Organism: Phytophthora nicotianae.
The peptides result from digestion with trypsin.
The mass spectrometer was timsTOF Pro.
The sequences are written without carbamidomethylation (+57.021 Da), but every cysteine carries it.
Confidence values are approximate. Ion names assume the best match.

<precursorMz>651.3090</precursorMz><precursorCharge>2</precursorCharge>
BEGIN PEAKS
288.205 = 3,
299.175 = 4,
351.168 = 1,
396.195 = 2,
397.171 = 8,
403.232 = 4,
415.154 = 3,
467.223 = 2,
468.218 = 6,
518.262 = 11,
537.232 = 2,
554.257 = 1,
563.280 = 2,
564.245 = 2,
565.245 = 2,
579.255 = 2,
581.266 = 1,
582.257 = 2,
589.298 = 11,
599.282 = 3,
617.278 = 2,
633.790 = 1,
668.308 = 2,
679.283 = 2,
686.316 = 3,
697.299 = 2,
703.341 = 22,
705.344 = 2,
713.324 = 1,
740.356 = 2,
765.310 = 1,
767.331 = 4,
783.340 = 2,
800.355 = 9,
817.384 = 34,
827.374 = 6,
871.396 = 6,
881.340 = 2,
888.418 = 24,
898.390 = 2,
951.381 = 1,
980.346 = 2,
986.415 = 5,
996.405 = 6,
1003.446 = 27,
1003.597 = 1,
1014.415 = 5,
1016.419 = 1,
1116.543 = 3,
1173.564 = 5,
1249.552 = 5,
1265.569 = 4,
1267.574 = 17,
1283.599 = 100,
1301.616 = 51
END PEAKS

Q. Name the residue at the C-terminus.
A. The residue is arginine (R).

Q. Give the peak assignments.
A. y2 288.205, b3 299.175, b4-H2O 396.195, b4-NH3 397.171, y3 403.232, b5-H2O 467.223, b5-NH3 468.218, y4 518.262, b6-H2O 581.266, b6-NH3 582.257, y5 589.298, b6 599.282, y6-NH3 686.316, y6 703.341, b7 713.324, b8-NH3 767.331, y7-NH3 800.355, y7 817.384, y8-NH3 871.396, y8 888.418, y9-NH3 986.415, b10-H2O 996.405, y9 1003.446, b10 1014.415, y10 1116.543, y11 1173.564, prec 1301.616

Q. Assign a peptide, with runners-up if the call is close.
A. QGLDANNADDLR (confidence 0.99)

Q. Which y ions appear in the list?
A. y2, y3, y4, y5, y6, y7, y8, y9, y10 and y11.